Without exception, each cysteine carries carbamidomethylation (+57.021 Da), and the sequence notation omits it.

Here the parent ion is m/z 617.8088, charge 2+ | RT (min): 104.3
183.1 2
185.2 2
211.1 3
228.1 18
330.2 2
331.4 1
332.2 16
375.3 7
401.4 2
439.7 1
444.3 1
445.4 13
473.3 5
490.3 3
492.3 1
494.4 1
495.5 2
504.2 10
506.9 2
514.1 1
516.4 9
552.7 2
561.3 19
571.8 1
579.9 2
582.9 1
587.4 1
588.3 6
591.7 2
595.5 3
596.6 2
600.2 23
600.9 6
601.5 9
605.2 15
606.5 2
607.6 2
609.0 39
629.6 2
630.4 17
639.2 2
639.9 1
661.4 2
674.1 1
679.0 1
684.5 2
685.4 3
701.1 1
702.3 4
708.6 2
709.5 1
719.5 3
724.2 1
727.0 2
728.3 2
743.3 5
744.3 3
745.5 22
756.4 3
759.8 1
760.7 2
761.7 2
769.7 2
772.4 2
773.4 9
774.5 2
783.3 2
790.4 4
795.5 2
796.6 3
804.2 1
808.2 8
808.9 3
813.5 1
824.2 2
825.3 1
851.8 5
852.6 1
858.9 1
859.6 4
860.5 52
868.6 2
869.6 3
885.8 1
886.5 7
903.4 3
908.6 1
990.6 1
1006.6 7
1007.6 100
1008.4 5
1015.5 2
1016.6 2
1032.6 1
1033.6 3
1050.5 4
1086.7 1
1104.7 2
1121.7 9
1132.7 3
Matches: {"INFDDNALFR[+10.0083]": 0.99}
PTMs: a heavy SILAC label on R10; Molecular formula: C49[13C]6H81N11[15N]4O17; Monoisotopic mass: 1233.6018 Da; Backbone bonds with an ion: 9 of 9; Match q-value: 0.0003; Precursor neutral mass: 1233.603 Da; Order taken from the database: none
Peaks accounted for:
y1 185.2
b2 228.1
y2 332.2
b3 375.3
y3 445.4
b4-NH3 473.3
b4 490.3
y8++ 504.2
y4 516.4
y9++ 561.3
b5-NH3 588.3
precursor-H2O++ 609.0
y5 630.4
b6-NH3 702.3
b6 719.5
y6 745.5
b7-H2O 772.4
b7-NH3 773.4
b7-NH3 13C 774.5
b7 790.4
y7 860.5
b8-NH3 886.5
b8 903.4
y8 1007.6
y8 13C 1008.4
b9-NH3 1033.6
b9 1050.5
y9 1121.7

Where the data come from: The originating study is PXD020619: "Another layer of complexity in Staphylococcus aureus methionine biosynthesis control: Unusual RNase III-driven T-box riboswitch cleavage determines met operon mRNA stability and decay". The analysed material came from Staphylococcus aureus subsp. aureus str. Newman. Digestion enzyme: trypsin. Ions fragmented via CID. Low-resolution MS/MS; allow 0.5 m/z on fragment masses.